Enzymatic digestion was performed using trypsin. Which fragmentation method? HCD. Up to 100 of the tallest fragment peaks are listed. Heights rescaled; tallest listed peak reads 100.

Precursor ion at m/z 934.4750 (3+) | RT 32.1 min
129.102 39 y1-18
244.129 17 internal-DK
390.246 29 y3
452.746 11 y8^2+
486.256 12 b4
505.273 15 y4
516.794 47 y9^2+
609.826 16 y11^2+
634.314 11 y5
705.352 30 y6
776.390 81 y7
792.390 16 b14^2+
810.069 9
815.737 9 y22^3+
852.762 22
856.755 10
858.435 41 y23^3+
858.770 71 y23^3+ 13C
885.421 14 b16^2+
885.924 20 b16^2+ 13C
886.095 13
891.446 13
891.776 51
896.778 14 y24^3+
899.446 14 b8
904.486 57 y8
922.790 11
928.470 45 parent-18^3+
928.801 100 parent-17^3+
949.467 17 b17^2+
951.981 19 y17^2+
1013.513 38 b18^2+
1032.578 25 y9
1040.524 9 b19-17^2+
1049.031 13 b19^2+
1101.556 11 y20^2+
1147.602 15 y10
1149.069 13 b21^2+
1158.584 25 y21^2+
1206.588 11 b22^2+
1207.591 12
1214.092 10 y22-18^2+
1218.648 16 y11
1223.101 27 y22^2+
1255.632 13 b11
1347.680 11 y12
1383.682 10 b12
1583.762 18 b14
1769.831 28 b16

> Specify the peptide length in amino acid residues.
25 residues.

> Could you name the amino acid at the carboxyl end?
The residue is lysine (K).

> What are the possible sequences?
LDKENALDRAEQAEADKKAAEDRSK - 99%